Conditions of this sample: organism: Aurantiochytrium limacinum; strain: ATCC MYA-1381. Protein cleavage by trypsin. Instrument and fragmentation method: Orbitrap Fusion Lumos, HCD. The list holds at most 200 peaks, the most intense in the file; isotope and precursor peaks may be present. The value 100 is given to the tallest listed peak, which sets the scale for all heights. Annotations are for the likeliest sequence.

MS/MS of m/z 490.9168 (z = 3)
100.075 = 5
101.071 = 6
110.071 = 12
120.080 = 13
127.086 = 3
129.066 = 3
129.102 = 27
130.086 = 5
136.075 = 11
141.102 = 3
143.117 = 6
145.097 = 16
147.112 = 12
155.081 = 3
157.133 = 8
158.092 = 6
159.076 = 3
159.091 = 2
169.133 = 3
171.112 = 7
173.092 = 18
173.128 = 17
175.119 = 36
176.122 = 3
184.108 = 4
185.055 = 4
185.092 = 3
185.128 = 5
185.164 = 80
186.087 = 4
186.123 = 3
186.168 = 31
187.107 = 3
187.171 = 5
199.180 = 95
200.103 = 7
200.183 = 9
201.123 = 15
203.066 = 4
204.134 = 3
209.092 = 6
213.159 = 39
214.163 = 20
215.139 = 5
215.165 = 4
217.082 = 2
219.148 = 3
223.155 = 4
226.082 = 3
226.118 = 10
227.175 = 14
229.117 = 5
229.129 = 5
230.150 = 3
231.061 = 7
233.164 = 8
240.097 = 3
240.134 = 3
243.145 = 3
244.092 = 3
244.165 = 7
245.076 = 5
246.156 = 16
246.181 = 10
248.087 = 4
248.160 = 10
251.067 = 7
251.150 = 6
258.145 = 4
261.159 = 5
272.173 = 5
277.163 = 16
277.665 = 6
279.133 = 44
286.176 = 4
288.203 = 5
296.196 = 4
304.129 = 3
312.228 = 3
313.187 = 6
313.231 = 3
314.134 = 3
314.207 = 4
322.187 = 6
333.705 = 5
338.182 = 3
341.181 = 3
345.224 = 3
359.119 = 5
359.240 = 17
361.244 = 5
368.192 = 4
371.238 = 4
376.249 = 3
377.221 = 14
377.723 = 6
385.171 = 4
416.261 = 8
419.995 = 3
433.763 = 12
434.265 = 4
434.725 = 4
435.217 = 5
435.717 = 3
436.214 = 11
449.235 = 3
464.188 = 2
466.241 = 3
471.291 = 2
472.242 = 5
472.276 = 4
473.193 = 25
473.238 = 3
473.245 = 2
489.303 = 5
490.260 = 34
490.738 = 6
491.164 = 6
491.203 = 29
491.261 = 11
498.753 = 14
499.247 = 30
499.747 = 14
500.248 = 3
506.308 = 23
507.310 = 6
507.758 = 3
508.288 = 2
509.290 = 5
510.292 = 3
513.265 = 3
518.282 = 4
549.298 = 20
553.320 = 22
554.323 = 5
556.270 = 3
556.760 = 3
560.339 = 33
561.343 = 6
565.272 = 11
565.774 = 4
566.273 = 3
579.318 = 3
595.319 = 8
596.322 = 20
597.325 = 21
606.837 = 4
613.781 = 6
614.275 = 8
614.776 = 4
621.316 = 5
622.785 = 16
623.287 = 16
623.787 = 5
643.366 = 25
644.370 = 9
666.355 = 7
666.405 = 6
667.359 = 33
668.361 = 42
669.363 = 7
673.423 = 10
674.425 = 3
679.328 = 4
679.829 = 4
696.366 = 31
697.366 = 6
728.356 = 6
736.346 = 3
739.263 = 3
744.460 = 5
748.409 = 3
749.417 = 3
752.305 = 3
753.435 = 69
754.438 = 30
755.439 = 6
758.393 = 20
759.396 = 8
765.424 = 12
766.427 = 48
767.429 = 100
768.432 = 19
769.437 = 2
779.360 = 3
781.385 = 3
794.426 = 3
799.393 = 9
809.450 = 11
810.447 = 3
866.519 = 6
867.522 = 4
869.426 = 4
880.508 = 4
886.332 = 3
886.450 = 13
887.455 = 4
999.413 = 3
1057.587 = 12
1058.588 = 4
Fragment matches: 175.119 -> y1 +R, 246.156 -> y2 +A, 359.240 -> y3 +I, 506.308 -> y4 +F, 643.366 -> y5 +H, 322.187 -> y5(2+), 758.393 -> y6 +D, 886.450 -> y7 +Q, 507.758 -> y8(2+) +Q, 565.272 -> y9(2+) +D, 622.785 -> y10(2+) +D, 679.328 -> y11(2+) +I, 227.175 -> b2 +LI, 158.092 -> y1-NH3, 229.129 -> y2-NH3, 869.426 -> y7-NH3, 434.725 -> y7-H2O(2+), 435.217 -> y7-NH3(2+), 498.753 -> y8-H2O(2+), 499.247 -> y8-NH3(2+), 556.270 -> y9-H2O(2+), 613.781 -> y10-H2O(2+), 614.275 -> y10-NH3(2+), 199.180 -> a2, 314.207 -> a3, 359.119 -> int. DDQ, 101.071 -> immonium Q, 110.071 -> immonium H, 120.080 -> immonium F, 176.122 -> y1 iso1, 200.183 -> a2 iso1, 435.717 -> y7-NH3(2+) iso1, 499.747 -> y8-NH3(2+) iso1, 500.248 -> y8-NH3(2+) iso2, 507.310 -> y4 iso1, 565.774 -> y9(2+) iso1, 566.273 -> y9(2+) iso2, 614.776 -> y10-NH3(2+) iso1, 623.287 -> y10(2+) iso1, 623.787 -> y10(2+) iso2, 644.370 -> y5 iso1, 679.829 -> y11(2+) iso1, 759.396 -> y6 iso1, 887.455 -> y7 iso1
Leading candidate: LIDDQQDHFIAR
P(correct): 0.99
Elemental formula: C64H99N19O21 | Calculated monoisotopic mass: 1469.7263 Da | Precursor error: +1.5 ppm | Intensity explained: 25% | Backbone bonds with an ion: 11 of 11 | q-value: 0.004 | Precursor neutral mass: 1469.729 Da | Peptide ends: one end was not made by the enzyme